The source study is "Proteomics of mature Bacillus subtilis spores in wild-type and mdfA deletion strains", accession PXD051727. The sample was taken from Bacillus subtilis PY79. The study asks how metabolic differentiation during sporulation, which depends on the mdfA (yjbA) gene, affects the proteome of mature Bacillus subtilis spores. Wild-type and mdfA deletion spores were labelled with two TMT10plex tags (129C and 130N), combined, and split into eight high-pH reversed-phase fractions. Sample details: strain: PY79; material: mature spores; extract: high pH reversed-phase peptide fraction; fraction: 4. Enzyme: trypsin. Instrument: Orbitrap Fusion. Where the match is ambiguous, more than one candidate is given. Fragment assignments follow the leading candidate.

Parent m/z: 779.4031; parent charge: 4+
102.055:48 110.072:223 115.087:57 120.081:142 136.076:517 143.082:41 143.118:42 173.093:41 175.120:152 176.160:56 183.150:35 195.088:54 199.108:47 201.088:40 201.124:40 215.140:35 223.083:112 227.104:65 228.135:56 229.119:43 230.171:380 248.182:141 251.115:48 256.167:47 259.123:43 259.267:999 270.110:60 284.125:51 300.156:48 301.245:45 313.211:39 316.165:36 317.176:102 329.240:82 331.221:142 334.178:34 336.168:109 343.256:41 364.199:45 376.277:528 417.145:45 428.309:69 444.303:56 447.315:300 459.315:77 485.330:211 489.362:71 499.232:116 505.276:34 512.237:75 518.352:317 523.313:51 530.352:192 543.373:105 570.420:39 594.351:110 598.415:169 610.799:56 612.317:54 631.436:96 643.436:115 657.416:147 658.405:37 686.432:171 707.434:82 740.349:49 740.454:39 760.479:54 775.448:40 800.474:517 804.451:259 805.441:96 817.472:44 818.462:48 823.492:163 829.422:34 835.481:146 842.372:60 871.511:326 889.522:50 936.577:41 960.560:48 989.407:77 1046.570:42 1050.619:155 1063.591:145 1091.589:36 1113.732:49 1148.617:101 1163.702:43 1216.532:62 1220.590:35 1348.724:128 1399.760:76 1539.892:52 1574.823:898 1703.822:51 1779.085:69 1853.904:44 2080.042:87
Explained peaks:
102.055: immonium E
136.076: immonium Y
230.171: whole tag
256.167: int. LAA
300.156: int. DLA
331.221: b1
376.277: y1
444.303: b2
447.315: y2
518.352: y3
543.373: b3
631.436: y4
657.416: b4
740.454: b5-CH4SO
760.479: y5
804.451: b5
871.511: y6-H2O
889.522: y6
960.560: y7
1703.822: b14-NH3
First choice: (tmt)-TLVNM(ox)PGNM(ox)LTATDLASYAEELAAK(tmt), probability 0.90
Theoretical neutral mass: 3113.6030 Da | Precursor error: -6.3 ppm | Matched intensity: 30% | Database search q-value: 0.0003 | From protein: Probable cytosol aminopeptidase (pepA, O32106) | Position in protein: 183-207 | Species: Bacillus subtilis | Measured neutral mass: 3113.583 Da | Order not shown by the fragments: P6-Y18